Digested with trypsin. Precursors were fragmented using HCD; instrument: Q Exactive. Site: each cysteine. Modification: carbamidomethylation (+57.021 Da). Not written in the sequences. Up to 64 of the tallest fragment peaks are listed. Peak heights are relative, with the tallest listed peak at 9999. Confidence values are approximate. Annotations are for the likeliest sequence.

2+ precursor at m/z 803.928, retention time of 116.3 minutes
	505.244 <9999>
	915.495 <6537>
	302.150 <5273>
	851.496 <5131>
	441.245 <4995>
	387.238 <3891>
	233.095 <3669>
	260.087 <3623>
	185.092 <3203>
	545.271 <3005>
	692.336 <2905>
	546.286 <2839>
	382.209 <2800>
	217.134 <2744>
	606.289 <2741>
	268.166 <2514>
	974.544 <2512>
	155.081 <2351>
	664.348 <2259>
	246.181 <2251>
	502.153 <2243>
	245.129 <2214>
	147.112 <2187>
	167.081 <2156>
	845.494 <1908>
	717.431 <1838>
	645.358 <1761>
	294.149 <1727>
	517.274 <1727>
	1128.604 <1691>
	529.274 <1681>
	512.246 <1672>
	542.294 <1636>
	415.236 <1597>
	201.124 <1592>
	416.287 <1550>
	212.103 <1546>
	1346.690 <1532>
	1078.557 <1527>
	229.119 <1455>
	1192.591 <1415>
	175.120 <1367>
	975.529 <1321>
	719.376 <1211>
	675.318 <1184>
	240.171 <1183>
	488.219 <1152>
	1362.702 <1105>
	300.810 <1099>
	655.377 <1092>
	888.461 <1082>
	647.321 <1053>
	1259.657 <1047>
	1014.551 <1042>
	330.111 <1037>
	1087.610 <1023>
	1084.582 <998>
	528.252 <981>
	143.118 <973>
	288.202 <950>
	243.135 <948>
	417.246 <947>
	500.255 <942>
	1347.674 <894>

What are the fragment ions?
{"147.112": "y1", "294.149": "y2", "505.244": "y4", "606.289": "y5", "719.376": "y6", "915.495": "y8", "1078.557": "y9", "1192.591": "y10", "1362.702": "y12", "245.129": "b2", "302.150": "b3", "415.236": "b4", "529.274": "b5", "692.336": "b6", "888.461": "b8", "441.245": "y4-CH4SO", "488.219": "y4-NH3", "542.294": "y5-CH4SO", "655.377": "y6-CH4SO", "851.496": "y8-CH4SO", "1128.604": "y10-CH4SO", "512.246": "b5-NH3", "675.318": "b6-NH3", "1084.582": "b10-H2O", "217.134": "a2", "387.238": "a4", "664.348": "a6", "268.166": "internal PGI", "382.209": "internal PGIN", "545.271": "internal PGINY"}

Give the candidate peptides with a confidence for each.
FPGINYPVLTPNM[Oxidation]K, probable, 90%

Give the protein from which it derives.
Hydroxymethylglutaryl-CoA lyase, mitochondrial (Hmgcl, P97519), residues 98 to 111.

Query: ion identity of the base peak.
The signal at m/z 505.244 is annotated y4: the last 4 residues (PNMK), charge 1+.